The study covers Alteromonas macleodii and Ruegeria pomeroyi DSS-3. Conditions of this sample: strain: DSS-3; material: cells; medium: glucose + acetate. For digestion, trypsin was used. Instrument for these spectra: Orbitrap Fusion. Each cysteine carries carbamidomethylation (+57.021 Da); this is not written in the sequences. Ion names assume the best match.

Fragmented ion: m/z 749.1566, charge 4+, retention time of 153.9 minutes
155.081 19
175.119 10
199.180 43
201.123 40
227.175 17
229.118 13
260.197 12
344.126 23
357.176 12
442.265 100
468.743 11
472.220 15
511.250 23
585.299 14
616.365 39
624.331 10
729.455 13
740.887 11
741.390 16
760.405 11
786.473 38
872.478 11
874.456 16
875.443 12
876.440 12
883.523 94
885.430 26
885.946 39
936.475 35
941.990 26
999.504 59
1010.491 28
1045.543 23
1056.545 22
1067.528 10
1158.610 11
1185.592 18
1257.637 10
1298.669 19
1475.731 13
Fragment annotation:
  260.197 y2
  616.365 y6
  729.455 y7
  786.473 y8
  883.523 y9
  442.265 y9^2
  229.118 b2
  941.990 b17^2
  999.504 b18^2
  874.456 b25^3
  201.123 a2
  155.081 internal PG
  199.180 internal IL-28
  227.175 internal IL
  344.126 internal PMD
  357.176 internal LGAD
  472.220 internal PMDK
  511.250 internal PGLGAD
Candidates:
1. DLPMDKLEAMIRPATLSDLPGLGADILK [probable, 90%]
Calculated monoisotopic mass: 2992.5977 Da
Precursor error: -0.1 ppm
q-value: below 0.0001
Protein: Acrylyl-CoA reductase AcuI (acuI, Q5LS56)
Organism: Ruegeria pomeroyi
Neutral mass: 2992.597 Da
Order taken from the database: D1-L2, P3-S17, G23-D25, L27-K28